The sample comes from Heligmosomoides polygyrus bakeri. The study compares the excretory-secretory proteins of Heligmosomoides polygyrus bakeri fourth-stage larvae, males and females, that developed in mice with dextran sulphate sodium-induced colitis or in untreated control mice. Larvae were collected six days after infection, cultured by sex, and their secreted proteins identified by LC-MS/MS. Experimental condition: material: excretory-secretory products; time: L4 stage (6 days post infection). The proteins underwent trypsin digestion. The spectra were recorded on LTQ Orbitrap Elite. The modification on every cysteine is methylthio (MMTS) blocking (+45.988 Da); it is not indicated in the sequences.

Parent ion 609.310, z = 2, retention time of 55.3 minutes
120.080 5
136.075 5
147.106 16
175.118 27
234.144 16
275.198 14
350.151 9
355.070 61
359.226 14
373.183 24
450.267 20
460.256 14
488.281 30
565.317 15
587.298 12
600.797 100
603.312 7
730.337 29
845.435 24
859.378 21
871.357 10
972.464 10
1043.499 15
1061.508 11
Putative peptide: RTDLEDEIAR, 0.99
Modified residues: none
Elemental formula: C49H84N16O20
Monoisotopic mass: 1216.6048 Da
Backbone bonds with an ion: 7 of 9
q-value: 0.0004
Residues whose order the peaks leave open: T2-D3, L4-E5
Peak labels:
175.118  y(1)+
373.183  b(3)+
488.281  y(4)+
600.797  p-NH3++
603.312  y(5)+
730.337  b(6)+
845.435  y(7)+
859.378  b(7)+
972.464  b(8)+
1043.499  b(9)+
1061.508  y(9)+